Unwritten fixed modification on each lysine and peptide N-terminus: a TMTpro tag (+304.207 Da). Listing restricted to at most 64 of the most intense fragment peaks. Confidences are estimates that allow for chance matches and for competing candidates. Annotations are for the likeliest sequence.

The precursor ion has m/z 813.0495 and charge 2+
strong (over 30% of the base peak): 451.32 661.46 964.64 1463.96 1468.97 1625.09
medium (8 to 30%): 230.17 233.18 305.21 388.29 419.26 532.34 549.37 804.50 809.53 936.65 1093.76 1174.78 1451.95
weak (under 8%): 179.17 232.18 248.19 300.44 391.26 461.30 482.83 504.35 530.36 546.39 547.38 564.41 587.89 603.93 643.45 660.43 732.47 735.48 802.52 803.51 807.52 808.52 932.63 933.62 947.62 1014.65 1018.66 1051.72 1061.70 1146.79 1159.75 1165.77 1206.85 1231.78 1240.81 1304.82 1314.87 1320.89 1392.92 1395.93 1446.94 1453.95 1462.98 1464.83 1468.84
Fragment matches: y1 (451.32) | y2 (564.41) | y3 (661.46) | y4 (1093.76) | y4(2+) (547.38) | y5 (1206.85) | y5(2+) (603.93) | b2 (419.26) | b3 (532.34) | b4 (964.64) | b4(2+) (482.83) | b5 (1061.70) | b6 (1174.78) | b6(2+) (587.89) | y2-H2O (546.39) | y3-H2O (643.45) | b4-NH3 (947.62) | a2 (391.26) | a3 (504.35) | a4 (936.65) | a6 (1146.79) | parent (1625.09) | tag ion (305.21)
What it could be:
1) GGLKPLK | 0.75
2) anything else | 0.25

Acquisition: Origin (species): Homo sapiens. The digesting enzyme was trypsin. Data acquired on Q Exactive HF-X. Fragments with a clear isotope pattern were recalculated as singly charged ions.